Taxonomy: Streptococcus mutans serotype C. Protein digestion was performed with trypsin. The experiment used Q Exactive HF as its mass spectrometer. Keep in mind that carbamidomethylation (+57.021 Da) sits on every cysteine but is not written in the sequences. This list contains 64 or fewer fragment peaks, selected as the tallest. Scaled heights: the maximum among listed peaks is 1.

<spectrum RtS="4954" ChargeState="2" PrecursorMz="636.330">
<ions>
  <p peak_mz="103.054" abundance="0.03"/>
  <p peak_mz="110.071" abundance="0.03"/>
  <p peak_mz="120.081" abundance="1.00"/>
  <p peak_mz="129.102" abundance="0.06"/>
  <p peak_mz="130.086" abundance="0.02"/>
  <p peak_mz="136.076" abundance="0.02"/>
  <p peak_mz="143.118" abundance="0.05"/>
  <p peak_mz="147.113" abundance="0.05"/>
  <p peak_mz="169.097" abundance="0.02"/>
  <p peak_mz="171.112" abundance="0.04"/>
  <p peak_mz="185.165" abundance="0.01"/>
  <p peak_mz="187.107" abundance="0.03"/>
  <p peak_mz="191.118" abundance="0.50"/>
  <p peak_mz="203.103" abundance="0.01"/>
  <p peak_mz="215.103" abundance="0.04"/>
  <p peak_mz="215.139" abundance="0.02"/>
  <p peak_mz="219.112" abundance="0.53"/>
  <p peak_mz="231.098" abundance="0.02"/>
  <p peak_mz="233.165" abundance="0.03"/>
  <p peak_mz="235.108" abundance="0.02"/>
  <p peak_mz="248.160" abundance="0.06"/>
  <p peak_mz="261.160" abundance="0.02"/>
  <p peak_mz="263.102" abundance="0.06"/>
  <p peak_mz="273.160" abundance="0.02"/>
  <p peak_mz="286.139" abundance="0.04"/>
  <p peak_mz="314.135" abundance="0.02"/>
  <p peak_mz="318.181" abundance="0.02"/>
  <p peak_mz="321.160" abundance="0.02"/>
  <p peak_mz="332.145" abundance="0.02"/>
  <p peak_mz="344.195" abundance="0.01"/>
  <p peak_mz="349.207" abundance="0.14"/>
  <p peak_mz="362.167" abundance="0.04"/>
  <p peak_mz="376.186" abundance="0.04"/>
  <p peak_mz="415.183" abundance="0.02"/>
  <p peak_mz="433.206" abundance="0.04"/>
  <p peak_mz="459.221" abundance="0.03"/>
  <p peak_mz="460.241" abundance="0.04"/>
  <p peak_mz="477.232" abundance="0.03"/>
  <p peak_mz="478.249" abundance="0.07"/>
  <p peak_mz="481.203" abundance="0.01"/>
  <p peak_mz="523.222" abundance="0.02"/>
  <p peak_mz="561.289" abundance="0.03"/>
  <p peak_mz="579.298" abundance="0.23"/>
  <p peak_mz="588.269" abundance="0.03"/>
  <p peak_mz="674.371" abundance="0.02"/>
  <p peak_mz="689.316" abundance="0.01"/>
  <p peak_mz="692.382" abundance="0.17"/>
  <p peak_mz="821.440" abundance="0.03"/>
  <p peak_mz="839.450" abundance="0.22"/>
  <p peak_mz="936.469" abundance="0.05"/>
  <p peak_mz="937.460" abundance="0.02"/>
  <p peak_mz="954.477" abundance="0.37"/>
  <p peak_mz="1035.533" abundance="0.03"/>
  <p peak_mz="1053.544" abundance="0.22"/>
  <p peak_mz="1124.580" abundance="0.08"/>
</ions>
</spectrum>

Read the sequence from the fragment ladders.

The precursor has m/z 636.330 and charge 2+, which gives a neutral mass of 1270.645 Da.

Starting from water plus a proton (19.018), the y series reads from the C-terminus:
y1 147.113: +128.095 = K
y2 248.160: +101.047 = T
y3 349.207: +101.047 = T
y4 478.249: +129.042 = E
y5 579.298: +101.049 = T
y6 692.382: +113.084 = L/I
y7 839.450: +147.068 = F
y8 954.477: +115.027 = D
y9 1053.544: +99.067 = V
y10 1124.580: +71.036 = A
From the last y ion to the whole peptide (MH+): 147.07 = F

The b ions, taken from the N-terminus, build up from a proton (1.007):
b2 219.112: +218.105 = a gap (could be A + F, in either order)
b3 318.181: +99.069 = V
b4 433.206: +115.025 = D

FAVDFLTETTK is the matched peptide, and its calculated mass is 1270.645 Da. Caveat: nothing in these steps tells L from I.

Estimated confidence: very high
Peaks accounted for:
120.081 → immonium F
219.112 → b(2)
191.118 → a(2)
954.477 → y(8)
579.298 → y(5)
1053.544 → y(9)
839.450 → y(7)
692.382 → y(6)
349.207 → y(3)
1124.580 → y(10)
478.249 → y(4)
248.160 → y(2)
263.102 → internal-DF
129.102 → y(1)-H2O
143.118 → internal-AV-CO
147.113 → y(1)
936.469 → y(8)-H2O
215.103 → internal-VD
460.241 → y(4)-H2O
433.206 → b(4)
362.167 → internal-VDF
376.186 → internal-DFL
171.112 → internal-AV
286.139 → internal-AVD
187.107 → internal-VD-CO
477.232 → internal-DFLT
233.165 → internal-FL-CO
561.289 → y(5)-H2O
1035.533 → y(9)-H2O
821.440 → y(7)-H2O
235.108 → internal-DF-CO
130.086 → y(1)-NH3
261.160 → internal-FL
318.181 → b(3)
231.098 → internal-TE
332.145 → internal-TET
314.135 → internal-TET-H2O
674.371 → y(6)-H2O
215.139 → internal-LT
203.103 → internal-TT